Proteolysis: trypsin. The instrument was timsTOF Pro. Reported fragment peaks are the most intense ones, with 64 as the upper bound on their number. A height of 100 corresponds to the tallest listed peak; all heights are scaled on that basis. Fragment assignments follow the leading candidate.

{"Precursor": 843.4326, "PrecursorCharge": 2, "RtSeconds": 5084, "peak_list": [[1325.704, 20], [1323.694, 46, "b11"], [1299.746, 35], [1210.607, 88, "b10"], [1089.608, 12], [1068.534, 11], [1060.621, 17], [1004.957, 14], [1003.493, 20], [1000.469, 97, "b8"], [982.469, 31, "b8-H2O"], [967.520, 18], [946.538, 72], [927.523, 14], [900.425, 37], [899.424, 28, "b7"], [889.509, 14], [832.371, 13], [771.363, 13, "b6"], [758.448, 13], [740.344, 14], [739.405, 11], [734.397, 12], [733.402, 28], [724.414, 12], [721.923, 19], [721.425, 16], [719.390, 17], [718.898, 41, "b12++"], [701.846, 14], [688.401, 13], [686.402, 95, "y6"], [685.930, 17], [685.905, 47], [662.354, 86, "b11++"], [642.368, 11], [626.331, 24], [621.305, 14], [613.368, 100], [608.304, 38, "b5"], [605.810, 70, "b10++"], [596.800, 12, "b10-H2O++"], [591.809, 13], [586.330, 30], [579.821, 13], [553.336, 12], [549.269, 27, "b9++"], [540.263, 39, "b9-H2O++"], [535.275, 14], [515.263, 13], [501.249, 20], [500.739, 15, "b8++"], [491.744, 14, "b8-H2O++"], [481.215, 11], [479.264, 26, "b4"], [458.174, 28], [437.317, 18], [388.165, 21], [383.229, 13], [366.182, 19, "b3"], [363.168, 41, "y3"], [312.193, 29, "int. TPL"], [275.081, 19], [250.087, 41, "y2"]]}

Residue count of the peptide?
14 residues.

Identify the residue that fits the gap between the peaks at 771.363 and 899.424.
The peaks are 128.061 apart, matching glutamine (Q) with residue mass 128.059.

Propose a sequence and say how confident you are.
DLHIEYQTPLLIAC[Carbamidomethyl] (secure, 99%)

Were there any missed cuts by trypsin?
No site was missed.

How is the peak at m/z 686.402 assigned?
That peak, m/z 686.402, is y6: the last 6 residues (PLLIAC), charge 1+.